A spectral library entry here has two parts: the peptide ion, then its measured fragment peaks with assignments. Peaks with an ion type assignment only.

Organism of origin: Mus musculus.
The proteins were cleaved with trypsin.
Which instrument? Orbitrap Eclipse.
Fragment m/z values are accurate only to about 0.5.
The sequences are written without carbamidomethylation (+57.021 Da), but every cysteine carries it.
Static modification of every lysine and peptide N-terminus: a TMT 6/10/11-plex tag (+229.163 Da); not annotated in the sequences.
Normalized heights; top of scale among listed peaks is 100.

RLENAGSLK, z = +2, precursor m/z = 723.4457
(376.3, 34) = y1|(386.3, 23) = b1|(482.4, 8) = b2-NH3|
(489.3, 10) = y2|(499.3, 4) = b2|(576.4, 5) = y3|
(600.5, 11) = a3|(611.4, 15) = b3-NH3|(628.4, 16) = b3|
(633.4, 14) = y4|(704.4, 9) = y5|(714.9, 100) = p-H2O^2|
(742.3, 7) = b4|(785.4, 6) = a5|(796.5, 9) = b5-NH3|
(818.5, 13) = y6|(853.4, 7) = b6-NH3|(870.5, 4) = b6|
(940.5, 11) = b7-NH3|(947.6, 9) = y7|(957.5, 7) = b7|
(1042.6, 21) = y8-H2O or a8|(1053.6, 5) = b8-NH3|(1060.7, 18) = y8|
(1070.6, 9) = b8|(1071.6, 6) = b8 iso1
Conf.: near certain